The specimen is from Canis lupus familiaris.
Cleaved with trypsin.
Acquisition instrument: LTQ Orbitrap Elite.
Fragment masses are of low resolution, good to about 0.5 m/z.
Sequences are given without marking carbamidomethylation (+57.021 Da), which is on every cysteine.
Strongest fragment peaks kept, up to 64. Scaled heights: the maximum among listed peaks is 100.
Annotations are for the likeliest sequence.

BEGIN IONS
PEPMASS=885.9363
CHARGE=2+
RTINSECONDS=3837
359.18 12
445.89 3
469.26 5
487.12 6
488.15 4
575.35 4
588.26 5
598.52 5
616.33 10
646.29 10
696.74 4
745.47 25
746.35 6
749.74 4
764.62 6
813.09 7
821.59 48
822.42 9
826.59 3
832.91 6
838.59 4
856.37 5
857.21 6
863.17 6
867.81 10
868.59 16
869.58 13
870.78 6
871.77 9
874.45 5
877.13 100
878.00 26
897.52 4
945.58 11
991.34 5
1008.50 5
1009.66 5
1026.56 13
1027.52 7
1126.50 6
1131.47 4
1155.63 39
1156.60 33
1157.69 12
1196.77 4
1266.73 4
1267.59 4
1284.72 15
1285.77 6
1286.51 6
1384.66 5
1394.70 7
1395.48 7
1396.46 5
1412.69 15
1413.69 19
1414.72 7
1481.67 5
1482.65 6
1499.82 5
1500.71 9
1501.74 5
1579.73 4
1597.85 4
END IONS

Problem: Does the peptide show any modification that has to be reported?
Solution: Nope.

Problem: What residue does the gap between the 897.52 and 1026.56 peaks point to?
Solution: Taking the difference yields 129.04, in agreement with glutamate (E), residue mass 129.04.

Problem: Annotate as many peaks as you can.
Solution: precursor-H2O 2+ at 877.13 | y15 2+ at 821.59 | y11 at 1155.63 | y11 iso1 at 1156.60 | y7 at 745.47 | b13 at 1412.69 | y12 at 1284.72 | b9 at 1026.56 | y3 at 359.18 | y9 at 945.58 | b5 at 616.33 | y6 at 646.29 | b9 iso1 at 1027.52 | b13-H2O at 1394.70 | b14-NH3 at 1482.65 | y12 iso1 at 1285.77 | y7 iso1 at 746.35 | y14 2+ at 764.62 | y8 at 874.45 | y8-H2O at 856.37 | a5 at 588.26 | b14-H2O at 1481.67 | b9-H2O at 1008.50 | b4-H2O at 469.26 | b14 at 1499.82 | b11 at 1196.77 | y12-NH3 at 1267.59 | y5 at 575.35 | b15-NH3 at 1579.73 | b8 at 897.52 | b7 at 826.59

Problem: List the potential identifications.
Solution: ENSREPLAEVASESPR [near certain, 99%]

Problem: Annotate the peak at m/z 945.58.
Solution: The ion y9 accounts for m/z 945.58: the last 9 residues (AEVASESPR), charge 1+.

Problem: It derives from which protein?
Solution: Na(+)/H(+) exchange regulatory cofactor NHE-RF (NHERF1, A0A8P0SA85), residues 274 to 289; it is shared, with other genes numbering 1.

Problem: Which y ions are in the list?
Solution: y3, y5, y6, y7, y8, y9, y11, y12, y14 and y15.